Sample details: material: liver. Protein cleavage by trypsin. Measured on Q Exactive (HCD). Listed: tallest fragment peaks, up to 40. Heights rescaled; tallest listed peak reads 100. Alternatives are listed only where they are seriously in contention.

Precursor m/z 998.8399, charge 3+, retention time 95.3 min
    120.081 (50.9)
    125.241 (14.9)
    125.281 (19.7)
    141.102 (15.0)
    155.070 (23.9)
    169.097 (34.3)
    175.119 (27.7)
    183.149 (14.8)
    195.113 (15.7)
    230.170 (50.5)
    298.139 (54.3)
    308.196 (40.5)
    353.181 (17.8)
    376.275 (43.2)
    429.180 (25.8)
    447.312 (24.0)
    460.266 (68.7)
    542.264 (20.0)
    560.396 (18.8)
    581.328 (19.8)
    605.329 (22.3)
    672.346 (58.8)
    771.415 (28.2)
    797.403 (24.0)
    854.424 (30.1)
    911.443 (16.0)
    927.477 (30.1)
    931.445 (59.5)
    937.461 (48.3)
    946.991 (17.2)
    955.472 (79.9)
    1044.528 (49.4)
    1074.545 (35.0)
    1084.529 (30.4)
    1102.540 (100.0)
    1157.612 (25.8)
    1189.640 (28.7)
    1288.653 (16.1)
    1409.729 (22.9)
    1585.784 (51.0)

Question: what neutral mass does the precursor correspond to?
In daltons, 2993.498, from (m/z − 1.00728) × 3.

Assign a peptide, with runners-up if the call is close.
[TMT6plex]-GFFSEGTFPPLPAEMLIC[Carbamidomethyl]VPDWVR, probability 99%

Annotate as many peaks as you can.
175.12  y(1)
460.27  y(3)
672.35  y(5)
771.42  y(6)
931.45  y(7)
1044.53  y(8)
1157.61  y(9)
1288.65  y(10)
1585.78  y(13)
946.99  y(16)++
581.33  b(3)
797.40  b(5)
854.42  b(6)
955.47  b(7)
1102.54  b(8)
1409.73  b(11)
937.46  b(7)-H2O
1084.53  b(8)-H2O
927.48  a(7)
1074.55  a(8)
141.10  internal PA-CO
169.10  internal PA
195.11  internal PP
298.14  internal PAE
308.20  internal PPL
429.18  internal PAEM
542.26  internal PAEML
605.33  internal PPLPAE
120.08  imm(F)
230.17  intact tag

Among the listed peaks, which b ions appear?
b3, b5, b6, b7, b8 and b11.

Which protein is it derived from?
Asteroid homolog 1 (ASTE1, A0A8C5CXT4), residues 303 to 326.

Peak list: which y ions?
y1, y3, y5, y6, y7, y8, y9, y10, y13 and y16.